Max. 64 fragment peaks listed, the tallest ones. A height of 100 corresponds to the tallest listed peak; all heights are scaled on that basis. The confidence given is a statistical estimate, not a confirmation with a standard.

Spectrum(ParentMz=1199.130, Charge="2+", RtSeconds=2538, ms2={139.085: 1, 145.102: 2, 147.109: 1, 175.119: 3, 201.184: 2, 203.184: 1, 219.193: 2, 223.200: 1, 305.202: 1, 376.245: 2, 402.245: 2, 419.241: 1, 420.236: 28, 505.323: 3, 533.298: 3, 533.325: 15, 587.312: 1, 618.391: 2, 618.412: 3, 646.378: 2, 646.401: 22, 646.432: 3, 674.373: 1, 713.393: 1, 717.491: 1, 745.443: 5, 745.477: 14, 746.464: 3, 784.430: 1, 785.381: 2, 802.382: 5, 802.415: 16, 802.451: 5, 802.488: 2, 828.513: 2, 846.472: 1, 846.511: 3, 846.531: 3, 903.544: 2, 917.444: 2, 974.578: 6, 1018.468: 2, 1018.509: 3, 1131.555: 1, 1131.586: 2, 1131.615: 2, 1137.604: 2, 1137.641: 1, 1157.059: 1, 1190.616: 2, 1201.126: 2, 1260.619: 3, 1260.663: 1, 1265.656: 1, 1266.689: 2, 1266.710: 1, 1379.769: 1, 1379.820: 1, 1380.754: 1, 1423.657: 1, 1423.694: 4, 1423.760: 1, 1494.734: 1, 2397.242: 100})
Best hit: [iTRAQ8plex]-DLLVTGAYEITDQSGGAGGLR [0.99]
Chemical formula: C96[13C]7H169N28[15N]O36
Share of listed intensity explained: 45%
Backbone bonds with an ion: 14 of 20
Taxon: Felis catus
Neutral mass: 2396.245 Da
Order taken from the database: Q13-A17, G18-L20
Matched peaks: y1 = 175.119, y4 = 402.245, b1 = 420.236, a2 = 505.323, b2 = 533.325, a3 = 618.412, b3 = 646.401, b4 = 745.477, y9-17 = 785.381, y9 = 802.415, b5-18 = 828.513, b5 = 846.531, b6 = 903.544, y10 = 917.444, b7 = 974.578, y11 = 1018.509, y12 = 1131.586, b8 = 1137.641, prec-17^2+ = 1190.616, y13 = 1260.619, b9 = 1266.689, b10 = 1379.769, y14 = 1423.694, y15 = 1494.734

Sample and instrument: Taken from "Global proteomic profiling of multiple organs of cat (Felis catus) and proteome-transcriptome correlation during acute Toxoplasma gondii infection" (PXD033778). In terms of species, the sample is from Felis catus. Sample conditions: time: 7 days post-infection. enzyme=trypsin. The peptides were measured on TripleTOF 5600.